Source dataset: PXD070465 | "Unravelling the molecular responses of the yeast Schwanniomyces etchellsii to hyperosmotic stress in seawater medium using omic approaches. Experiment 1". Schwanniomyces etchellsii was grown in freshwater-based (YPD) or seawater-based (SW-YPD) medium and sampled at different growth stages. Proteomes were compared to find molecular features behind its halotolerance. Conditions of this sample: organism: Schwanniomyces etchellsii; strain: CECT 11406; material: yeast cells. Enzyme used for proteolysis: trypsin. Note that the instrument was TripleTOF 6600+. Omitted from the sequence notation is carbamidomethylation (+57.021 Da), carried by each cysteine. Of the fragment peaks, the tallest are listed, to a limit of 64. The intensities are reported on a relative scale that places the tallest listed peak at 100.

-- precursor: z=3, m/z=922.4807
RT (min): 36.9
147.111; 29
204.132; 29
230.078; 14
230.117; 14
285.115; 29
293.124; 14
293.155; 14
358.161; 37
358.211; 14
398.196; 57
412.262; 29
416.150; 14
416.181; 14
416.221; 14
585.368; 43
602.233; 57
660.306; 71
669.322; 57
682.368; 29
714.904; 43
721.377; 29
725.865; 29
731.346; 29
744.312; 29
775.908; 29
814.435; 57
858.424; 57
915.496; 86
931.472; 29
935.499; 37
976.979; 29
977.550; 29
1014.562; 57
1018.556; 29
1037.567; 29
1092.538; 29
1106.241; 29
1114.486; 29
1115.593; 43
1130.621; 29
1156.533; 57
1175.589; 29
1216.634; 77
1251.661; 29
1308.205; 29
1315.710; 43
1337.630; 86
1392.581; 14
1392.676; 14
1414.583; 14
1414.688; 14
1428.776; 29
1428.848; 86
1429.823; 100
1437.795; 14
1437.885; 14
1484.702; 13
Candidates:
1) DTDAAQKPFVTYLVTTVTNDPSIIR 90%
Mods: none
Elemental formula: C123H197N31O41
Precursor mass error: -2.9 ppm
Observed mass: 2764.420 Da
Order taken from the database: D1-Q6, P8-Y12, N19-D20, P21-R25
Matched peaks:
147.111; 29 <unassigned>
204.132; 29 <unassigned>
230.078; 14 <unassigned>
230.117; 14 <unassigned>
285.115; 29 <unassigned>
293.124; 14 <unassigned>
293.155; 14 <unassigned>
358.161; 37 <unassigned>
358.211; 14 <unassigned>
398.196; 57 <unassigned>
412.262; 29 <unassigned>
416.150; 14 <unassigned>
416.181; 14 <unassigned>
416.221; 14 <unassigned>
585.368; 43 <y5>
602.233; 57 <b6>
660.306; 71 <b12-H2O^2>
669.322; 57 <b12^2>
682.368; 29 <unassigned>
714.904; 43 <y13^2>
721.377; 29 <unassigned>
725.865; 29 <b13^2>
731.346; 29 <unassigned>
744.312; 29 <unassigned>
775.908; 29 <unassigned>
814.435; 57 <y7>
858.424; 57 <unassigned>
915.496; 86 <y8>
931.472; 29 <unassigned>
935.499; 37 <unassigned>
976.979; 29 <unassigned>
977.550; 29 <unassigned>
1014.562; 57 <y9>
1018.556; 29 <y18^2>
1037.567; 29 <unassigned>
1092.538; 29 <unassigned>
1106.241; 29 <unassigned>
1114.486; 29 <unassigned>
1115.593; 43 <y10>
1130.621; 29 <unassigned>
1156.533; 57 <unassigned>
1175.589; 29 <unassigned>
1216.634; 77 <y11>
1251.661; 29 <unassigned>
1308.205; 29 <unassigned>
1315.710; 43 <y12>
1337.630; 86 <b12>
1392.581; 14 <unassigned>
1392.676; 14 <unassigned>
1414.583; 14 <unassigned>
1414.688; 14 <unassigned>
1428.776; 29 <y13>
1428.848; 86 <unassigned>
1429.823; 100 <unassigned>
1437.795; 14 <unassigned>
1437.885; 14 <unassigned>
1484.702; 13 <unassigned>